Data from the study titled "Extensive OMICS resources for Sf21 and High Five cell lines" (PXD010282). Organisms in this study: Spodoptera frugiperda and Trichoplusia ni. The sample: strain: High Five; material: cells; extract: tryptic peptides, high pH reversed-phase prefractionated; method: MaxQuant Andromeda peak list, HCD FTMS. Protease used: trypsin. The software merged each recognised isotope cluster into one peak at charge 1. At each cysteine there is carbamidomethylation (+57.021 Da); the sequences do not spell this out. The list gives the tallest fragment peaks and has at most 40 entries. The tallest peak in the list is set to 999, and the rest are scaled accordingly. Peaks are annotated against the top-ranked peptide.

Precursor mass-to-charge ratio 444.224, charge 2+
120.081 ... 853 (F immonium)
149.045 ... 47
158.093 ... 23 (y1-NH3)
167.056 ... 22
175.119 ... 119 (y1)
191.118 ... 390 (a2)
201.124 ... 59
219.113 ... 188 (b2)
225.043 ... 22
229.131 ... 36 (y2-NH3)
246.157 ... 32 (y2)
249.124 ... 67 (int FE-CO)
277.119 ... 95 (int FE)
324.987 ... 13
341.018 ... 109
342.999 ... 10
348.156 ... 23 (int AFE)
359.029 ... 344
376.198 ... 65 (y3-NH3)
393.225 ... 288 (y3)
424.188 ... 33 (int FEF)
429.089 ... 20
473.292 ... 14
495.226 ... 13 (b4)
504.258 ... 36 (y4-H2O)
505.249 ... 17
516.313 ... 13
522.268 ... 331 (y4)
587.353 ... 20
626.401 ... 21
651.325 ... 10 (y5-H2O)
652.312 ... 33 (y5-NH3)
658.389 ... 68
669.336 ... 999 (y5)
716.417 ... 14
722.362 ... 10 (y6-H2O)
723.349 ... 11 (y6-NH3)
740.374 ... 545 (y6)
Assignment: FAFEFAR
P(correct): 0.99
PTMs: none
Theoretical neutral mass: 886.4337 Da
Backbone bonds with an ion: 6 of 6
From protein: Isocitrate dehydrogenase [NAD] subunit gamma, mitochondrial-like (LOC113502727, A0A7E5WHI0)
Organism: Trichoplusia ni
Observed mass: 886.433 Da